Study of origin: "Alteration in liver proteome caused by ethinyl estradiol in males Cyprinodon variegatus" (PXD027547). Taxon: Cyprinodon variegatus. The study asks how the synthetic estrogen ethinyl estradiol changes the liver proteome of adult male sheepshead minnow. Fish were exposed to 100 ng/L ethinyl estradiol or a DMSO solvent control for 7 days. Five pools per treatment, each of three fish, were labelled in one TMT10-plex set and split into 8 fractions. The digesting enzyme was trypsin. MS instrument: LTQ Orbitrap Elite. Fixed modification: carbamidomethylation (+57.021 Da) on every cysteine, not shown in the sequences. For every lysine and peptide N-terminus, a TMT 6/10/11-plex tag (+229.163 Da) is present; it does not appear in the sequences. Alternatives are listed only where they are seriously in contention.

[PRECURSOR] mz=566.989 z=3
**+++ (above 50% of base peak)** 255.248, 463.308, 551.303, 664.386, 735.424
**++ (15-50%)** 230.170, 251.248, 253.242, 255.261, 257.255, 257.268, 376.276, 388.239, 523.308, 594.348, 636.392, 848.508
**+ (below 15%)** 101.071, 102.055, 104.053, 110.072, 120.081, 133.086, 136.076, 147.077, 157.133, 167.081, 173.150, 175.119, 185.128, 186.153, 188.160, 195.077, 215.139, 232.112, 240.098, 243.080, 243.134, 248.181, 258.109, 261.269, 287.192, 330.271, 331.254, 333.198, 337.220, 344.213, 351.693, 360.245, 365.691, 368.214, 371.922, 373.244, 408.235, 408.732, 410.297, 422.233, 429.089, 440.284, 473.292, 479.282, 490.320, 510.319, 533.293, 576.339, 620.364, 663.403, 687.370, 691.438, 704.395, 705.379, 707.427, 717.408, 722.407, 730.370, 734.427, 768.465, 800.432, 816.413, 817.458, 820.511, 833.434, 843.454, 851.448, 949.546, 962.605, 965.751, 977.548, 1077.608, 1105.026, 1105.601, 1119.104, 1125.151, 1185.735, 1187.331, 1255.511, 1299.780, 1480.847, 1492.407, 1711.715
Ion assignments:
  376.276 y1
  463.308 y2
  594.348 y3
  722.407 y4
  851.448 y5
  287.192 b1
  388.239 b2
  551.303 b3
  664.386 b4
  735.424 b5
  848.508 b6
  977.548 b7
  1105.601 b8
  576.339 y3-H2O
  704.395 y4-H2O
  705.379 y4-NH3
  833.434 y5-H2O
  533.293 b3-H2O
  717.408 b5-H2O
  360.245 a2
  523.308 a3
  636.392 a4
  707.427 a5
  820.511 a6
  1077.608 a8
  157.133 int(IA-CO)
  185.128 int(IA)
  215.139 int(LE-CO)
  240.098 int(EQ-H2O)
  243.134 int(LE)
  258.109 int(EQ)
  101.071 immonium Q
  102.055 immonium E
  104.053 immonium M
  136.076 immonium Y
  230.170 tag ion
Match: GTYIALEQMSK
Conf.: 99%
Chemical formula: C70[13C]8H129N15[15N]2O22S
Explained intensity: 67%
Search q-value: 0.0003
Protein: 15-hydroxyprostaglandin dehydrogenase [NAD(+)] (A0A3Q2EKM4)
Residues: 114-124
Precursor neutral mass: 1697.945 Da
Residues the ladder does not order: none